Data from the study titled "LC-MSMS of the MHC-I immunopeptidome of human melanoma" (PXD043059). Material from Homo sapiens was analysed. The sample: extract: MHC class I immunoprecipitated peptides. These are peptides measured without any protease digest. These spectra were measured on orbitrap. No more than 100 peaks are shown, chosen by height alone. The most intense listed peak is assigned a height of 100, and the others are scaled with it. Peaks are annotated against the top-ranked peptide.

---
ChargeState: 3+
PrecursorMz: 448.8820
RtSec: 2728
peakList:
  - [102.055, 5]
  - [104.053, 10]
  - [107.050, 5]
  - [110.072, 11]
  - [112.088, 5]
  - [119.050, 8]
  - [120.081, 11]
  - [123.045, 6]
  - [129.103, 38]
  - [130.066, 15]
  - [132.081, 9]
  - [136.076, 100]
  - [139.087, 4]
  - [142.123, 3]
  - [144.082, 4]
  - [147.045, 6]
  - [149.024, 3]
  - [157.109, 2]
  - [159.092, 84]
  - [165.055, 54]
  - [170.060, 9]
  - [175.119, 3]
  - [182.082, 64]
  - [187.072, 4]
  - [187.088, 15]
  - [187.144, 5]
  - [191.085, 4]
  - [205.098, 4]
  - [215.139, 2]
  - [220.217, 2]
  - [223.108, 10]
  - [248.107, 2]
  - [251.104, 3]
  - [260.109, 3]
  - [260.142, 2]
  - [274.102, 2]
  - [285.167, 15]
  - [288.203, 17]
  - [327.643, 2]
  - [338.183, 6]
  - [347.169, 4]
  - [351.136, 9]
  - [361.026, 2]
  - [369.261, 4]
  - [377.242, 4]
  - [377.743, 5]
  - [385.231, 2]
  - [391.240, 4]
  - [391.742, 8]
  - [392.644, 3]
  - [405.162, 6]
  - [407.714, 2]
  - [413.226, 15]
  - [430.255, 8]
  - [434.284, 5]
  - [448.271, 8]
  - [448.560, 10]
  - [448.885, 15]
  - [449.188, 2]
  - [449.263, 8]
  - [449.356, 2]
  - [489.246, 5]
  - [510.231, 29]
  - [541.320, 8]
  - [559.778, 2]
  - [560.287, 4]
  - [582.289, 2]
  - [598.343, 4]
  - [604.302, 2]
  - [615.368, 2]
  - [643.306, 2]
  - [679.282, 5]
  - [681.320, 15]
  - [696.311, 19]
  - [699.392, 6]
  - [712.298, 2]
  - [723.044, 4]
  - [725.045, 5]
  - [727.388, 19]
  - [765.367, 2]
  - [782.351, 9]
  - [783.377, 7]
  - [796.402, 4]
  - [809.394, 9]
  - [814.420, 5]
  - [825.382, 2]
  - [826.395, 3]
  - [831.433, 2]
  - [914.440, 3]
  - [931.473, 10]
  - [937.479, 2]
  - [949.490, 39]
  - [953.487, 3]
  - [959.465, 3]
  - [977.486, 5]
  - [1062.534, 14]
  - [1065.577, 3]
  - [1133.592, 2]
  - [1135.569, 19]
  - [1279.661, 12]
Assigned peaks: 136.076 [imm Y], 159.092 [imm W], 182.082 [y1], 949.490 [a8], 727.388 [b6], 448.885 [p^3+], 285.167 [b2], 413.226 [b3], 541.320 [b4], 699.392 [a6], 977.486 [b8], 814.420 [b7], 102.055 [imm E], 489.246 [b8^2+], 112.088 [imm R-17], 796.402 [b7-18], 598.343 [b5], 959.465 [b8-18], 385.231 [a3], 582.289 [b9^2+], 407.714 [b7^2+], 274.102 [int(GES)]
Best match: RQQKGESYWY
Match confidence: confident, 99%
Could also be: none
Chemical formula: C61H85N17O18 | Calculated mass: 1343.6258 Da | Cleavages seen: 8 of 9 | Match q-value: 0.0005 | Source protein: Intermembrane lipid transfer protein VPS13D (VPS13D, Q5THJ4) | Residues: 125-134 | Measured neutral mass: 1343.624 Da | Stretches of unproven order: R1-Q2